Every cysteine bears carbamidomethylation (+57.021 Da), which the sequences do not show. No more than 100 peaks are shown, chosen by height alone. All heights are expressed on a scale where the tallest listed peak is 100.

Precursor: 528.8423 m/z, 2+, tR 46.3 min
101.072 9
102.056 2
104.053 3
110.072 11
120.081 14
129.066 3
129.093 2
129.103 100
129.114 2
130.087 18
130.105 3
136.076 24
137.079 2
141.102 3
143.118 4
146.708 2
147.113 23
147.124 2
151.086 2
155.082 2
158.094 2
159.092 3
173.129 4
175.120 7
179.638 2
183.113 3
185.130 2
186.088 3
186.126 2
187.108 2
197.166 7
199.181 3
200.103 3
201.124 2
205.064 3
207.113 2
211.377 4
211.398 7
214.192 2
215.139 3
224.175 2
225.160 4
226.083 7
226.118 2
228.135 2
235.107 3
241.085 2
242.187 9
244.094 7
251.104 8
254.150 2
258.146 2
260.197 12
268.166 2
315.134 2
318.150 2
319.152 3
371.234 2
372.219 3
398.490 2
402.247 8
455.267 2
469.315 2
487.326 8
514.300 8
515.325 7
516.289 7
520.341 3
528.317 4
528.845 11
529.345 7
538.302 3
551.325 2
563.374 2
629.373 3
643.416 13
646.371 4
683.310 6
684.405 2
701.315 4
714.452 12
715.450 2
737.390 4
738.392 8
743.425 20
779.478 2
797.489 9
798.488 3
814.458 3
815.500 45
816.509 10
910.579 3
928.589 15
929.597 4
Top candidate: KLTAGVGGLLK
Confidence: near certain, 99%
Could also be: -
Mods: none; Molecular formula: C48H89N13O13; Mass error: -0.2 ppm; Bonds covered: 8 of 10; Stretches of unproven order: G5-V6
Fragment matches: y1-H2O at 129.103; y9 at 815.500; y1 at 147.113; y1-NH3 at 130.087; y10 at 928.589; y7 at 643.416; y2 at 260.197; y8 at 714.452; p 2+ at 528.845; y9 iso1 at 816.509; b2 at 242.187; b9 at 797.489; y5 at 487.326; p 2+ iso1 at 529.345; y10 iso1 at 929.597; b2-NH3 at 225.160; b10 at 910.579; y1-H2O iso1 at 130.105; b9 iso1 at 798.488; b9-H2O at 779.478; int. AGV at 228.135; b8 at 684.405; b2-H2O at 224.175; y8 iso1 at 715.450; a2 at 214.192
Probably mixed in: ENAPMIIGGR (2+), giving y1 at 175.120; b2 at 244.094; y4 at 402.247; y6 at 646.371; y7 at 743.425; y8 at 814.458

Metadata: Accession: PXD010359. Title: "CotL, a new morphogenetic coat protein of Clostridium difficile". Sample organism: Clostridioides difficile 630. Conditions of this sample: strain: 630; material: spores; extract: total spore proteins, urea 8 M. The digestion used trypsin. Recorded with HCD fragmentation (instrument: Q Exactive HF).